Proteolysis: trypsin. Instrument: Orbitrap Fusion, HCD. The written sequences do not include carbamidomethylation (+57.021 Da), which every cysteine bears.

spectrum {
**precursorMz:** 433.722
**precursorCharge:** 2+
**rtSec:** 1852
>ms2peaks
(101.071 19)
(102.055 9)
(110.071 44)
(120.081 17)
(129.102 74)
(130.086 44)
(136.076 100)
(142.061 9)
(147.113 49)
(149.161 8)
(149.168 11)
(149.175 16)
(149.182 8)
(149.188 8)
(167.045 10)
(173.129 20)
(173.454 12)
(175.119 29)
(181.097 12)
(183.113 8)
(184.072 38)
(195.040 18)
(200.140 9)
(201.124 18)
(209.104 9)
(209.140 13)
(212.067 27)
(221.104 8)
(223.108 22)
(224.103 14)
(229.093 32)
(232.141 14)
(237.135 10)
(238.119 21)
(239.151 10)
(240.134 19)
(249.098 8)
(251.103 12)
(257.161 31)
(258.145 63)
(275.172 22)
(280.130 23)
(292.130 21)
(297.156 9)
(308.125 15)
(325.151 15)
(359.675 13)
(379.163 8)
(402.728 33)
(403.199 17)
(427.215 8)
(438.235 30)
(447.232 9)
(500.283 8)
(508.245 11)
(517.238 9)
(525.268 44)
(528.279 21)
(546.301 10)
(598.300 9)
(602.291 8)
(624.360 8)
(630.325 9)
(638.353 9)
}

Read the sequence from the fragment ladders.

Since the precursor at m/z 433.722 has charge 2+, its neutral mass is 865.429 Da.

Beginning at water plus a proton (19.018), read the y ions from the C-terminus:
y1 147.113: +128.095 = K
y2 275.172: +128.059 = Q
y3 438.235: +163.063 = Y
y4 525.268: +87.033 = S
y5 638.353: +113.085 = L/I
Step from the final y ion to the whole peptide (MH+): 228.08 = possibly M + P, or N + N (order not shown)

These singly charged ions give only part of the sequence: {228.08}LSYQK. Each L may be isoleucine.

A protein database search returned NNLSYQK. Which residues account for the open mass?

NN accounts for the 228.08 gap (calc. 228.086).
Its calculated mass is 865.429 Da, and the precursor gives 865.429.

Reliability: 99%
Assigned peaks: {"y1": 147.113, "y2": 275.172, "y3": 438.235, "y4": 525.268, "y5": 638.353, "b2": 229.093, "y1-H2O": 129.102, "y1-NH3": 130.086, "y2-H2O": 257.161, "y2-NH3": 258.145, "y4-NH3": 508.245, "b2-NH3": 212.067, "b3-NH3": 325.151, "internal SYQ": 379.163, "immonium Q": 101.071, "immonium Y": 136.076}